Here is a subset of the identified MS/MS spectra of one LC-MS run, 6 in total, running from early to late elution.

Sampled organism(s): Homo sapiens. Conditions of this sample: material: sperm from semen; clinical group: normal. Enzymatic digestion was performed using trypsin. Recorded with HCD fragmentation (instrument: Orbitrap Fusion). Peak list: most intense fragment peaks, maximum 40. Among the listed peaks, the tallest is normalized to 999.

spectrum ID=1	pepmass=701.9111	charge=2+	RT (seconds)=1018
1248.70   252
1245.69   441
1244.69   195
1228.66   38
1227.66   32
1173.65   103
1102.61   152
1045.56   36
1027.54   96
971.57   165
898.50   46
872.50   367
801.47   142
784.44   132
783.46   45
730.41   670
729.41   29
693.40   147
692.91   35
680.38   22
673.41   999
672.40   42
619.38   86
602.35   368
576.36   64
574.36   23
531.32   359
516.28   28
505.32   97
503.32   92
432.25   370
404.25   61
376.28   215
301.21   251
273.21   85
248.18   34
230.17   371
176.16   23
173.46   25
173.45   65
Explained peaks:
230.17 cleaved tag
273.21 a1
301.21 b1
376.28 y1
404.25 a2
432.25 b2
503.32 a3
505.32 y2
531.32 b3
574.36 a4
576.36 y3
602.35 b4
673.41 y4
692.91 parent-H2O 2+
693.40 parent-NH3 2+
730.41 b5
783.46 y5-H2O
784.44 y5-NH3
801.47 y5
872.50 y6
898.50 b7
971.57 y7
1027.54 b8
1102.61 y8
Candidate sequences:
1) (tmt)-AMVAQPAEK(tmt) (0.99)

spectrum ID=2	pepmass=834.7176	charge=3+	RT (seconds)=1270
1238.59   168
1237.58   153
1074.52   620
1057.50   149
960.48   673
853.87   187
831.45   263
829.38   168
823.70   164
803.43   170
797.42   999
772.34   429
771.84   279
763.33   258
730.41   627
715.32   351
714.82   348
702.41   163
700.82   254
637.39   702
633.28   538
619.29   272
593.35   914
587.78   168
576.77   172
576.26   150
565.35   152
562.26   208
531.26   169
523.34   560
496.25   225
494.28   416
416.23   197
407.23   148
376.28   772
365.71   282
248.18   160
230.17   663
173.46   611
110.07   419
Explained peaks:
110.07 immonium H
230.17 cleaved tag
365.71 b4 2+
376.28 y1
407.23 b5-H2O 2+
416.23 b5 2+
494.28 b2
496.25 b6 2+
523.34 y2
565.35 a3
576.26 b7 2+
576.77 b7 2+ isotope
593.35 b3
633.28 b8 2+
637.39 y3
702.41 a4
714.82 b9 2+
715.32 b9 2+ isotope
730.41 b4
763.33 b10-NH3 2+
771.84 b10 2+
772.34 b10 2+ isotope
797.42 y4
831.45 b5
960.48 y5
1057.50 y6-NH3
1074.52 y6
1237.58 y7
1238.59 y7 isotope
Candidate sequences:
1) (tmt)-TYVHTC(cam)C(cam)NYNYC(cam)NFK(tmt) (0.99)

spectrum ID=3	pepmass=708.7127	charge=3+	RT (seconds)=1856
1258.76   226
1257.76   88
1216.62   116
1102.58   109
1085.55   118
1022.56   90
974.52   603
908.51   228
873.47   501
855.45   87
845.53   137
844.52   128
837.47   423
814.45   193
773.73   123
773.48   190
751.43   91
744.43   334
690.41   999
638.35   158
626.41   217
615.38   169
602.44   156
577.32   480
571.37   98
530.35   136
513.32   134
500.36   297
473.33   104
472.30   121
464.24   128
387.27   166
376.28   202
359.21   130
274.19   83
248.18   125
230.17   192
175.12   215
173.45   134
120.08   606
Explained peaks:
120.08 immonium F
175.12 y1
230.17 cleaved tag
274.19 y2
387.27 y3
464.24 b2
500.36 y4
513.32 b3-CH4SO
577.32 b3
615.38 y5
626.41 b4-CH4SO
690.41 b4
744.43 y6
773.48 b5-CH4SO
837.47 b5
844.52 b6-CH4SO
855.45 y7-H2O
873.47 y7
908.51 b6
974.52 y8
1022.56 b7
1085.55 y9-NH3
1102.58 y9
1216.62 y10
Candidate sequences:
1) (tmt)-M(ox)SLIFANQTEEDILVR (0.99)

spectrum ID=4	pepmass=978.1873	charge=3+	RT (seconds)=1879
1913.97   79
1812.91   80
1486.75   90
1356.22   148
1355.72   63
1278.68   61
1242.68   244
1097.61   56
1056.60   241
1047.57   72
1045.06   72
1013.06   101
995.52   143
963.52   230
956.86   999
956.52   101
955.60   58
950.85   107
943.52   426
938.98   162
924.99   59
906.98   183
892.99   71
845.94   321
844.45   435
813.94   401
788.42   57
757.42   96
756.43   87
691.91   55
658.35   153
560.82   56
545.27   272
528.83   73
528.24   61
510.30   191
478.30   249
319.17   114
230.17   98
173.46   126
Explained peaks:
230.17 cleaved tag
319.17 y3
510.30 b5 2+
528.24 y5-NH3
545.27 y5
560.82 b6 2+
658.35 y6
757.42 y7
788.42 b10 2+
844.45 y8
845.94 b11 2+
938.98 b12 2+
943.52 y9
955.60 b5-CH4SO
956.86 parent-CH4SO 3+
995.52 b13 2+
1045.06 b14 2+
1056.60 y10
1242.68 y11
1278.68 y21 2+
1486.75 y13
1812.91 y16
1913.97 y17
Candidate sequences:
1) (tmt)-M(ox)GLK(tmt)DTPTQEDWLVSVLPEGSR (0.99)

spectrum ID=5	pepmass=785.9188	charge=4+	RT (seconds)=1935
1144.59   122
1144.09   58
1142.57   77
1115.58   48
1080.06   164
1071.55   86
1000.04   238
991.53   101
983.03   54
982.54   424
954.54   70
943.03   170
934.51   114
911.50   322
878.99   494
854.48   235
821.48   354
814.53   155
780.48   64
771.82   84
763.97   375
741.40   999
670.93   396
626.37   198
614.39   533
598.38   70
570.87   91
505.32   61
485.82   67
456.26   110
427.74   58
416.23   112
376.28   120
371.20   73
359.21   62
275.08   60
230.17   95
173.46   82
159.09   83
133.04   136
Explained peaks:
133.04 immonium C(cam)
159.09 immonium W
230.17 cleaved tag
275.08 C(cam)N internal
359.21 b1
376.28 y1
416.23 b2
485.82 y6 2+
505.32 y2
570.87 y8 2+
598.38 a4
614.39 y9 2+
626.37 b4
670.93 y10 2+
741.40 b5
763.97 y11 2+
814.53 y5
821.48 y12 2+
854.48 b6
878.99 y13 2+
911.50 b7
934.51 y14-NH3 2+
943.03 y14 2+
954.54 a8
982.54 b8
991.53 y15-NH3 2+
1000.04 y15 2+
1071.55 y16-NH3 2+
1080.06 y16 2+
1115.58 y17 2+
1142.57 b9
1144.09 y18 2+
1144.59 y18 2+ isotope
Candidate sequences:
1) (tmt)-EGPIDLGAC(cam)NQDDWISAVRPVIEK(tmt) (0.99)

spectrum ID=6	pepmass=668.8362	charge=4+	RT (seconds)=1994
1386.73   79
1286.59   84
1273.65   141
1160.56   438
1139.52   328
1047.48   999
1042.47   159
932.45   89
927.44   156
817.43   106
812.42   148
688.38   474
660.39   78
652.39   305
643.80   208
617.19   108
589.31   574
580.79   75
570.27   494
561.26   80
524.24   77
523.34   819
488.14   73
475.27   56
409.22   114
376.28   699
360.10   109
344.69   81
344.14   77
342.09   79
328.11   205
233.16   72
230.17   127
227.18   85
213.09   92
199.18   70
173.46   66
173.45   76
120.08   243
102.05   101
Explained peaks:
102.05 immonium E
120.08 immonium F
199.18 LI-CO internal
213.09 PD internal
227.18 LI internal
230.17 cleaved tag
328.11 PDD internal
342.09 EDD-H2O internal
344.14 VED internal
360.10 EDD internal
376.28 y1
475.27 b3
488.14 PDDC(cam) internal
523.34 y2
561.26 y7-H2O 2+
570.27 y7 2+
589.31 b4
617.19 PDDC(cam)E internal
643.80 y8 2+
652.39 y3
660.39 a5
688.38 b5
812.42 y4
817.43 b6
927.44 y5
932.45 b7
1042.47 y6
1047.48 b8
1139.52 y7
1160.56 b9
1273.65 b10
1286.59 y8
1386.73 b11
Candidate sequences:
1) (tmt)-TSGNVEDDLIIFPDDC(cam)EFK(tmt) (0.99)